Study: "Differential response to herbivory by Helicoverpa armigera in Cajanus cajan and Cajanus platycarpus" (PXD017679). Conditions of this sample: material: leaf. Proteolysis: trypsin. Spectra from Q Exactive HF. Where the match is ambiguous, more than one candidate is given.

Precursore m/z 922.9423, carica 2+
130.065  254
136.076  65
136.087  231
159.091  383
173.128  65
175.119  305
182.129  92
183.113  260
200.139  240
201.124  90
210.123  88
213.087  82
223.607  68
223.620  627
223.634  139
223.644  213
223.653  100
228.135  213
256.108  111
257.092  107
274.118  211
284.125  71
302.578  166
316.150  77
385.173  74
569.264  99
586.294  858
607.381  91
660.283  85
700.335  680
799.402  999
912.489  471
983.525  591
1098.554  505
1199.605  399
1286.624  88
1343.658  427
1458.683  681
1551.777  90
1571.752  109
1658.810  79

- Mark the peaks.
  y1: 175.119
y5: 586.294
y6: 700.335
y7: 799.402
y8: 912.489
y9: 983.525
y10: 1098.554
y11: 1199.605
y12: 1286.624
y13: 1343.658
y14: 1458.683
y15: 1571.752
y16: 1658.810
b2: 274.118
y5-NH3: 569.264
b2-H2O: 256.108
internal SI-CO: 173.128
internal SI-H2O: 183.113
internal SI: 201.124
internal SID: 316.150
imm W: 159.091

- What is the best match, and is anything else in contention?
  WSIDGSTDAIVNPANER (confidence 0.99)

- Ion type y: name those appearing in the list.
  y1, y5, y6, y7, y8, y9, y10, y11, y12, y13, y14, y15 and y16.

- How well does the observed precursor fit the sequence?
  Error in ppm: 0.0 (calculated m/z 922.9423).

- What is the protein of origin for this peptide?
  UPF0189 protein XCC3184 family (KK1_004671, A0A151TYH9), residues 64 to 80.